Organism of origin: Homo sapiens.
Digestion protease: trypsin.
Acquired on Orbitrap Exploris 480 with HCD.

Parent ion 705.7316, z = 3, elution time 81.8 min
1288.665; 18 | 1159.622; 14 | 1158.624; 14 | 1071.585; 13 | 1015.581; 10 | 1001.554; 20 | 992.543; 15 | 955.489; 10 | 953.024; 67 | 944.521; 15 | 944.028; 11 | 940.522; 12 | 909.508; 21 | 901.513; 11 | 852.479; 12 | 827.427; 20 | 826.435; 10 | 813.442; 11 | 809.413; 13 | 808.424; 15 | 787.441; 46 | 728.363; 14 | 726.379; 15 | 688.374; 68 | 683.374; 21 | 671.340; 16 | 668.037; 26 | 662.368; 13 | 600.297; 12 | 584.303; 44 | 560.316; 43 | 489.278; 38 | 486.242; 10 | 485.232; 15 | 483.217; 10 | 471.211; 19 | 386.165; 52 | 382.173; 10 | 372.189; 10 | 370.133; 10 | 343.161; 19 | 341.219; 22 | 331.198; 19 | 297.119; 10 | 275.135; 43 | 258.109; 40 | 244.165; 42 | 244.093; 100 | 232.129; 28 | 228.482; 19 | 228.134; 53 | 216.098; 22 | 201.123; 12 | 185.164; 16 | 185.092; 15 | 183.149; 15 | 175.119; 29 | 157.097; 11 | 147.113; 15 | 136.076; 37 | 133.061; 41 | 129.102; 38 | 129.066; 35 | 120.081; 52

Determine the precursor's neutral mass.
The neutral mass is 2114.173 Da, from (m/z − 1.00728) × 3.

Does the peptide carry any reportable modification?
No.

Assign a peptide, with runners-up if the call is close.
LPSNTLDRLLALNSLYSPK - very high

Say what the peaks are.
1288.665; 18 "n/a" | 1159.622; 14 "n/a" | 1158.624; 14 "n/a" | 1071.585; 13 "n/a" | 1015.581; 10 "n/a" | 1001.554; 20 "y18++" | 992.543; 15 "y9" | 955.489; 10 "n/a" | 953.024; 67 "y17++" | 944.521; 15 "y17-NH3++" | 944.028; 11 "y17-H2O++" | 940.522; 12 "n/a" | 909.508; 21 "y16++" | 901.513; 11 "n/a" | 852.479; 12 "y15++" | 827.427; 20 "n/a" | 826.435; 10 "n/a" | 813.442; 11 "n/a" | 809.413; 13 "n/a" | 808.424; 15 "y7" | 787.441; 46 "n/a" | 728.363; 14 "n/a" | 726.379; 15 "n/a" | 688.374; 68 "n/a" | 683.374; 21 "n/a" | 671.340; 16 "n/a" | 668.037; 26 "y18+++" | 662.368; 13 "n/a" | 600.297; 12 "n/a" | 584.303; 44 "n/a" | 560.316; 43 "n/a" | 489.278; 38 "n/a" | 486.242; 10 "n/a" | 485.232; 15 "n/a" | 483.217; 10 "n/a" | 471.211; 19 "n/a" | 386.165; 52 "n/a" | 382.173; 10 "n/a" | 372.189; 10 "n/a" | 370.133; 10 "n/a" | 343.161; 19 "n/a" | 341.219; 22 "n/a" | 331.198; 19 "y3" | 297.119; 10 "n/a" | 275.135; 43 "n/a" | 258.109; 40 "n/a" | 244.165; 42 "y2" | 244.093; 100 "n/a" | 232.129; 28 "n/a" | 228.482; 19 "n/a" | 228.134; 53 "n/a" | 216.098; 22 "n/a" | 201.123; 12 "n/a" | 185.164; 16 "n/a" | 185.092; 15 "n/a" | 183.149; 15 "a2" | 175.119; 29 "n/a" | 157.097; 11 "y3-H2O++" | 147.113; 15 "y1" | 136.076; 37 "Y immonium" | 133.061; 41 "n/a" | 129.102; 38 "y1-H2O" | 129.066; 35 "n/a" | 120.081; 52 "n/a"